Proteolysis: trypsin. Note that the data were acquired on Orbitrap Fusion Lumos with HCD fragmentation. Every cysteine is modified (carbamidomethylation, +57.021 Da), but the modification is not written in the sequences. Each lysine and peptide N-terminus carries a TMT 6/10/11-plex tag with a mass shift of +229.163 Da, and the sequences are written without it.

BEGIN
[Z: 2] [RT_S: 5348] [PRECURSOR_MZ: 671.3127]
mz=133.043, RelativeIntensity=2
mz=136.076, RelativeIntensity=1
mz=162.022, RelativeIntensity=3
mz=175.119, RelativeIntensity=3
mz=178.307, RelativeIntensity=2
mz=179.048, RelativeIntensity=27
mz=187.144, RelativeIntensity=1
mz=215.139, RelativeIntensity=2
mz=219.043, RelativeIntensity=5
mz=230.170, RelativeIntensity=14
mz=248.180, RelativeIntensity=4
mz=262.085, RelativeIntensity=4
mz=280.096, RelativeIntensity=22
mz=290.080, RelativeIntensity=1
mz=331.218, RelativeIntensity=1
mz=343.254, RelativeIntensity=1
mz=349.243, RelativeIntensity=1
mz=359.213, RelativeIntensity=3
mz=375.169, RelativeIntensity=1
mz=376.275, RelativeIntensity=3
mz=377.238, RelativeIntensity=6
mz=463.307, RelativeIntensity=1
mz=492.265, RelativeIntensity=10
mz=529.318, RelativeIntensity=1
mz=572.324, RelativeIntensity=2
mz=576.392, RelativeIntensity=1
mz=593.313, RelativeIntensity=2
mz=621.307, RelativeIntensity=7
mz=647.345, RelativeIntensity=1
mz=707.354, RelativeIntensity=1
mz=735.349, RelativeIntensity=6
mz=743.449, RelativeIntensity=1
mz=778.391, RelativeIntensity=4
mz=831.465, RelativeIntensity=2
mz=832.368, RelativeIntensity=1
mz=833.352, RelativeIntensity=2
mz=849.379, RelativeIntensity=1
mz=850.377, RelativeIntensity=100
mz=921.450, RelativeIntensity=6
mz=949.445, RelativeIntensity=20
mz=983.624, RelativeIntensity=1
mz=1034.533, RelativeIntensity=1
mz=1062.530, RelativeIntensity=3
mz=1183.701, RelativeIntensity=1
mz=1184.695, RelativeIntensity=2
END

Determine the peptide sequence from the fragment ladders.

Precursor m/z 671.3127 at 2+ works out to 1340.611 Da neutral mass.

The b-ion series, read from the N-terminus, with a start of 1.007 (one proton):
b1 377.238: +376.231 = F with the terminal +229.16
b2 492.265: +115.027 = D
b3 621.307: +129.042 = E
b4 735.349: +114.042 = N
b5 850.377: +115.028 = D
b6 949.445: +99.068 = V
b7 1062.530: +113.085 = L/I
Last b ion to MH+ minus water: 261.08 = a gap consistent with C(+57.02) + T, or M(+15.99) + N

These steps get as far as FDENDVL[gap 261.08], leaving the gaps open. Mass does not tell L from I, so L stands for either.

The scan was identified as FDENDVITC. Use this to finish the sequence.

261.08 Da is TC(cam), whose residues add up to 261.078.
Calculated mass 1340.612 Da; observed 1340.611 Da.

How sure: 0.99
Explained peaks: 133.043 = immonium C(cam) | 179.048 = y1 | 187.144 = internal IT-CO | 215.139 = internal IT | 230.170 = tag ion | 262.085 = y2-H2O | 280.096 = y2 | 349.243 = a1 | 375.169 = y3-H2O | 377.238 = b1 | 492.265 = b2 | 593.313 = a3 | 621.307 = b3 | 707.354 = a4 | 735.349 = b4 | 832.368 = b5-H2O | 833.352 = b5-NH3 | 850.377 = b5 | 921.450 = a6 | 949.445 = b6 | 1034.533 = a7 | 1062.530 = b7